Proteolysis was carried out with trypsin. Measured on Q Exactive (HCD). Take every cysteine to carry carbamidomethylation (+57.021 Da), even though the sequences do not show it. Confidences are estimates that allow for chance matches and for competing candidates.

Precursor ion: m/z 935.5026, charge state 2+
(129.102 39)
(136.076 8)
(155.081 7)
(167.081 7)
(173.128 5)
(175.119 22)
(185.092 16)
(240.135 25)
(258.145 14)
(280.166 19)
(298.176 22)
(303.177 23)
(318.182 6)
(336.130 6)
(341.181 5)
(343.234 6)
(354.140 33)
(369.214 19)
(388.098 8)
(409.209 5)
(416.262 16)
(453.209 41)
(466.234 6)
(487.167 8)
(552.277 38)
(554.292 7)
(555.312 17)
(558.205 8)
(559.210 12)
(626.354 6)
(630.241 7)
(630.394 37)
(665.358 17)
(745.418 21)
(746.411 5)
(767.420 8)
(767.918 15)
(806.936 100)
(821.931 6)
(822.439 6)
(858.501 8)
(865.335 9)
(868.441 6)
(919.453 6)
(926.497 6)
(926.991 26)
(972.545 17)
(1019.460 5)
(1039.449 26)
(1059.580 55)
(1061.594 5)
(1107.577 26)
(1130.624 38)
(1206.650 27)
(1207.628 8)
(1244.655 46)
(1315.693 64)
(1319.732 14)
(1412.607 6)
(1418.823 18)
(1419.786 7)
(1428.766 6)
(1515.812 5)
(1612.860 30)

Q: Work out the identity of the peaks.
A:
  806.936 y16++
  1315.693 y13
  1059.580 y10
  1244.655 y12
  1130.624 y11
  630.394 y6
  1612.860 y16
  1107.577 b11-H2O
  926.991 parent-NH3++
  240.135 b2-H2O
  303.177 y3
  175.119 y1
  298.176 int. PSI
  745.418 y7
  280.166 int. PSI-H2O
  369.214 int. PSIA
  555.312 b5
  972.545 y9
  416.262 y4
  185.092 int. PS
  258.145 b2
  858.501 y8
  554.292 b11-H2O++
  167.081 int. PS-H2O
  1428.766 y14
  626.354 b6
  926.497 parent-H2O++
  1515.812 y15

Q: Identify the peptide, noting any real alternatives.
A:
* KEPSIANASNIDTLLGAR 0.99

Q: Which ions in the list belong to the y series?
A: y1, y3, y4, y6, y7, y8, y9, y10, y11, y12, y13, y14, y15 and y16.

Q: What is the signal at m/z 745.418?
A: At m/z 745.418: y7, corresponding to the last 7 residues (DTLLGAR), charge 1+.